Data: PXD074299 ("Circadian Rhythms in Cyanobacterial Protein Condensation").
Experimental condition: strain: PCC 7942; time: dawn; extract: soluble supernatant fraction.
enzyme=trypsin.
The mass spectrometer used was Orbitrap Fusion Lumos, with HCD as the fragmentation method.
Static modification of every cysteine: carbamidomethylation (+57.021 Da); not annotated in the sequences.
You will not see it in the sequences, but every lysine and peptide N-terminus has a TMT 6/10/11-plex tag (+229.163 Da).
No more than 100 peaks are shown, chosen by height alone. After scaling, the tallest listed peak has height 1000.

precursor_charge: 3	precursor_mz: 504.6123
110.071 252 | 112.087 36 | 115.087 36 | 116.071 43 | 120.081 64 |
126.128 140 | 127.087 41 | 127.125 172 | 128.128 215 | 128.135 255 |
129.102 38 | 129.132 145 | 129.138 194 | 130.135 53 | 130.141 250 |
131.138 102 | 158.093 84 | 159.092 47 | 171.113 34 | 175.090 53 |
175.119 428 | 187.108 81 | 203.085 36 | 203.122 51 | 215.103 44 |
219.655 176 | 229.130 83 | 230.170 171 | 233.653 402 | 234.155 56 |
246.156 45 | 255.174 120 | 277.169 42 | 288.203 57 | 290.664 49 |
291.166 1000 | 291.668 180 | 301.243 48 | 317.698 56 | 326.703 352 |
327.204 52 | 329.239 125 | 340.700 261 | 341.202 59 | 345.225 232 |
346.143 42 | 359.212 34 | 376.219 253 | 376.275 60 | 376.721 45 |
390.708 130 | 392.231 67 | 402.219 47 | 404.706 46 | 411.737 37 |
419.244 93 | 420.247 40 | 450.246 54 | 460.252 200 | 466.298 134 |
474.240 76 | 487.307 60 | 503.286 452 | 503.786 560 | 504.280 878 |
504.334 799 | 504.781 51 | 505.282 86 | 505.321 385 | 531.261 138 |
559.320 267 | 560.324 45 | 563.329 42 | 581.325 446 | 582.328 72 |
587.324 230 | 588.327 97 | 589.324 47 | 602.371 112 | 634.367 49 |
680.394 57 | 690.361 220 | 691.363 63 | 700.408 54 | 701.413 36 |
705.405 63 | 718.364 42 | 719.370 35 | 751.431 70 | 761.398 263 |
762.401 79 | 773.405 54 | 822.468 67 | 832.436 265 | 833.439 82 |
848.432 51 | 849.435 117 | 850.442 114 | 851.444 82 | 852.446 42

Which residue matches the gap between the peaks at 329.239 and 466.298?
Gap of 137.059 observed, consistent with residue mass 137.059 for histidine (H).

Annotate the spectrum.
y1 +R = 175.119 | y2 +A = 246.156 | y3 +V = 345.225 | y4 +D = 460.252 | y5 +V = 559.320 | y6 +M = 690.361 | y7 +A = 761.398 | y8 +A = 832.436 | b1 +V = 329.239 | b2 +H = 466.298 | b2(2+) = 233.653 | b3 +D = 581.325 | b3(2+) = 291.166 | b4 +V = 680.394 | b4(2+) = 340.700 | b5 +A = 751.431 | b5(2+) = 376.219 | b6 +A = 822.468 | b6(2+) = 411.737 | y1-17 = 158.093 | y2-17 = 229.130 | a1 = 301.243 | int. VA = 171.113 | int. AM-28 = 175.090 | int. DV-28 = 187.108 | int. AM = 203.085 | int. DV = 215.103 | int. MVD = 346.143 | immonium H = 110.071 | immonium R-17 = 112.087 | tag ion = 230.170 | reporter ion = 126.128 | reporter ion = 127.125 | reporter ion = 128.128 | reporter ion = 128.135 | reporter ion = 129.132 | reporter ion = 129.138 | reporter ion = 130.135 | reporter ion = 130.141 | reporter ion = 131.138 | b2(2+) iso1 = 234.155 | b3(2+) iso1 = 291.668 | b4(2+) iso1 = 341.202 | b5(2+) iso1 = 376.721 | y5 iso1 = 560.324 | b3 iso1 = 582.328 | y6 iso1 = 691.363 | y7 iso1 = 762.401 | y8 iso1 = 833.439

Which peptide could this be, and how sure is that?
1. VHDVAAMVDVAR	99%

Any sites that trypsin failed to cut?
No.

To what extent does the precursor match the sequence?
Computed m/z 504.6116, giving +1.4 ppm error.

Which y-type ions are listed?
y1, y2, y3, y4, y5, y6, y7 and y8.

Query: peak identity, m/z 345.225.
m/z 345.225 is due to y3, that is, the last 3 residues (VAR), charge 1+.